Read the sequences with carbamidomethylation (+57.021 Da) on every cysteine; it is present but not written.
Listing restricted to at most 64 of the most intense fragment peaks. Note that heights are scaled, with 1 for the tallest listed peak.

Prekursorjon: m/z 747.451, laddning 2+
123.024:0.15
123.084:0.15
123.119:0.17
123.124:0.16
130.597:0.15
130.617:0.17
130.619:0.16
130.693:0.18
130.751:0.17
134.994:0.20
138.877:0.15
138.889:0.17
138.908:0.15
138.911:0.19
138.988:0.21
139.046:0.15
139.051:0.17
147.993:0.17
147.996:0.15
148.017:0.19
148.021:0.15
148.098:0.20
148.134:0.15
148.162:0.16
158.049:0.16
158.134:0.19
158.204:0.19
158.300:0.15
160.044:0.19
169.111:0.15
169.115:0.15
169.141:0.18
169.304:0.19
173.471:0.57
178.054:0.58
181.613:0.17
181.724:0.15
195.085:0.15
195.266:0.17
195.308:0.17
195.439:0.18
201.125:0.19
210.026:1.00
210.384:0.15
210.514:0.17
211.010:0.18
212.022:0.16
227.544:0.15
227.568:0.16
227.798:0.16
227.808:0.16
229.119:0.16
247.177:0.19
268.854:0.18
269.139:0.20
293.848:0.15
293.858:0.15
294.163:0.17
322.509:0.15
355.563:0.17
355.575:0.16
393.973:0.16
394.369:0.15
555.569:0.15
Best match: no peptide assigned
Precursor neutral mass: 1492.887 Da

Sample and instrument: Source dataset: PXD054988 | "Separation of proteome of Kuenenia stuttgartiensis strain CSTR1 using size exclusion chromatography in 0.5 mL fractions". Taxon: Candidatus Kuenenia stuttgartensis. The sample: run type: fraction series; strain: CSTR1; material: cell extract; extract: size exclusion fraction F4 (0.5 mL); fraction: F4. Cleaved with trypsin. Instrument: Orbitrap Fusion (fragmentation by HCD).